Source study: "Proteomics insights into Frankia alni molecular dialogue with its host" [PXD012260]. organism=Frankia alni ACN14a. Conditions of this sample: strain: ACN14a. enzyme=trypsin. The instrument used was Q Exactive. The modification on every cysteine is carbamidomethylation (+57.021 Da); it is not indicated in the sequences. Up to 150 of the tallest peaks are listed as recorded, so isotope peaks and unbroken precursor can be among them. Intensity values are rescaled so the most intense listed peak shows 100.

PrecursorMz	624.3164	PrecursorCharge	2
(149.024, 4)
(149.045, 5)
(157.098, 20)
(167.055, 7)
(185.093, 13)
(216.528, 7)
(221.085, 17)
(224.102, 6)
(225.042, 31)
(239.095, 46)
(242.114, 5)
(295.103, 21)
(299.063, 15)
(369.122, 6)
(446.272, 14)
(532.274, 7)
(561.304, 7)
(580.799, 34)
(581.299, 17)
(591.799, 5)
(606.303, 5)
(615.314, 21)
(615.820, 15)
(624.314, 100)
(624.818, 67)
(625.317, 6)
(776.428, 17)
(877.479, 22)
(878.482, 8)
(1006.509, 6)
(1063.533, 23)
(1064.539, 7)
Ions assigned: y4 = 446.272 | y5 = 561.304 | y7 = 776.428 | y8 = 877.479 | y9 = 1006.509 | y10 = 1063.533 | y10++ = 532.274 | y11++ = 580.799 | b2 = 185.093 | b3 = 242.114 | b3-H2O = 224.102 | a2 = 157.098 | precursor-H2O++ = 615.314 | precursor++ = 624.314 | y11++ 13C = 581.299 | precursor-H2O++ 13C = 615.820 | precursor++ 13C = 624.818 | precursor++ 13C2 = 625.317 | y8 13C = 878.482 | y10 13C = 1064.539
Assignment: SPGETSKDAVTR
Conf.: almost certain
Close rivals: -
Mods: none
Elemental formula: C50H86N16O21
Monoisotopic mass: 1246.6153 Da
Observed mass: 1246.618 Da
Order not fixed by the main ion series: S6-K7, A9-R12